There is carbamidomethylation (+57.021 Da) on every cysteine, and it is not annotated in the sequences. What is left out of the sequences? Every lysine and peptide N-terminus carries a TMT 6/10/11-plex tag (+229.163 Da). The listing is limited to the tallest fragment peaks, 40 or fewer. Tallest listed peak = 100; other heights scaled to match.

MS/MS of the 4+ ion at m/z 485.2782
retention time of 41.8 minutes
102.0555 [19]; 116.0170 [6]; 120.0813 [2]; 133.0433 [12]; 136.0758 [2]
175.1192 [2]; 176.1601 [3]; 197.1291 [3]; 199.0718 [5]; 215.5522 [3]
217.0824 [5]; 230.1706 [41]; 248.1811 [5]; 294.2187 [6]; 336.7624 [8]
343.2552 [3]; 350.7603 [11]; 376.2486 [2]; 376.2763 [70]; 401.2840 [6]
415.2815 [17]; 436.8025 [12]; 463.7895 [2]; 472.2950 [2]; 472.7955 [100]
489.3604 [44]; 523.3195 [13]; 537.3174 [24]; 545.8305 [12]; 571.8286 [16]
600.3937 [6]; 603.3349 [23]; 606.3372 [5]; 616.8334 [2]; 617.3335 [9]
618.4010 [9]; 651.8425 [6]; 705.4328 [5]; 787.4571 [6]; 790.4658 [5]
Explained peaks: 376.2763 y1 +K | 489.3604 y2 +L | 618.4010 y3 +E | 705.4328 y4 +S | 294.2187 b1^2 +K | 350.7603 b2^2 +L | 415.2815 b3^2 +E | 472.7955 b4^2 +D | 537.3174 b5^2 +E | 617.3335 b6^2 +C | 600.3937 y3-18 | 463.7895 b4-18^2 | 651.8425 b7-18^2 | 199.0718 SE-18 internal | 217.0824 SE internal | 102.0555 imm. E | 133.0433 imm. C(cam) | 230.1706 whole tag
Peptide: KLEDECSELK
Probability correct: 0.99
Mods: only the fixed ones; Monoisotopic mass: 1937.0748 Da; Precursor mass error: +4.6 ppm; Bonds covered: 9 of 9; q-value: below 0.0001; Order not shown by the fragments: none

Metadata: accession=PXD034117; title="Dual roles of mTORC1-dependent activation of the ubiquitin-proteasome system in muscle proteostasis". Organism of origin: Mus musculus. The sample: material: skeletal muscle. The peptides come from proteins digested with trypsin. Tandem mass spectra were obtained on Q Exactive HF.